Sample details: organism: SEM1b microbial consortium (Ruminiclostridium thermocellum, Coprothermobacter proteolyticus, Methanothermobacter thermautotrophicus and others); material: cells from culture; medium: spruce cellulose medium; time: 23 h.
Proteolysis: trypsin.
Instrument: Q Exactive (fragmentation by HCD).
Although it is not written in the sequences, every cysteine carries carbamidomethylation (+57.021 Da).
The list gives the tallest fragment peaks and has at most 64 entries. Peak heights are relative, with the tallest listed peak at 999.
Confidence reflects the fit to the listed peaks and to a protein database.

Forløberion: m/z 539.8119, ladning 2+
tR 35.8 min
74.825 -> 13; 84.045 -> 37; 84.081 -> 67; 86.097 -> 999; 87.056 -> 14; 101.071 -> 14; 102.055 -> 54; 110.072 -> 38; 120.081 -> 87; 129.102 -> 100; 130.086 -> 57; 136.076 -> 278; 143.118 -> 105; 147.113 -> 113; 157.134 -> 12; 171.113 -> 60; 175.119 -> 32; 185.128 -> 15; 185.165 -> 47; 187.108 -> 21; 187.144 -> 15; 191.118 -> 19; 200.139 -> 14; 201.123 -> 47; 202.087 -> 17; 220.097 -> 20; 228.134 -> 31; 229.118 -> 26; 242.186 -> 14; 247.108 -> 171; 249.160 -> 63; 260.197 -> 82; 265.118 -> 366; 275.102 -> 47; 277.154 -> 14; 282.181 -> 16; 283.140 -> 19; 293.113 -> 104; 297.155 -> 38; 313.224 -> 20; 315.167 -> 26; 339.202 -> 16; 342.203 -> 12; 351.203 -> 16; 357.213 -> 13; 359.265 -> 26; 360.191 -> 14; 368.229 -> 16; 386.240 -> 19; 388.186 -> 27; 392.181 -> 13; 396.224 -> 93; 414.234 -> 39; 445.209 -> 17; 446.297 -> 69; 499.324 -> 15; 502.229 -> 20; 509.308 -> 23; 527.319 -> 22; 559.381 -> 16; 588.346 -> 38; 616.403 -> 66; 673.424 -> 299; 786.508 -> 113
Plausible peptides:
* EYLGGISVIK 99%
Modifications: none
Molecular formula: C50H83N11O15
Calculated mass: 1077.6070 Da
Mass error: +2.1 ppm
Explained intensity: 77%
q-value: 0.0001
Species: Acetivibrio thermocellus
Precursor neutral mass: 1077.609 Da
Peaks accounted for: 147.113 y1; 260.197 y2; 359.265 y3; 446.297 y4; 559.381 y5; 616.403 y6; 673.424 y7; 786.508 y8; 293.113 b2; 129.102 y1-H2O; 130.086 y1-NH3; 242.186 y2-H2O; 275.102 b2-H2O; 388.186 b3-H2O; 445.209 b4-H2O; 502.229 b5-H2O; 102.055 a1; 265.118 a2; 143.118 LG-CO internal; 171.113 LG internal; 187.108 SV internal; 201.123 IS internal; 228.134 LGG internal; 249.160 YL-CO internal; 277.154 YL internal; 315.167 GGIS internal; 357.213 GISV internal; 84.045 imm E-H2O; 84.081 imm K-NH3; 86.097 imm L/I; 136.076 imm Y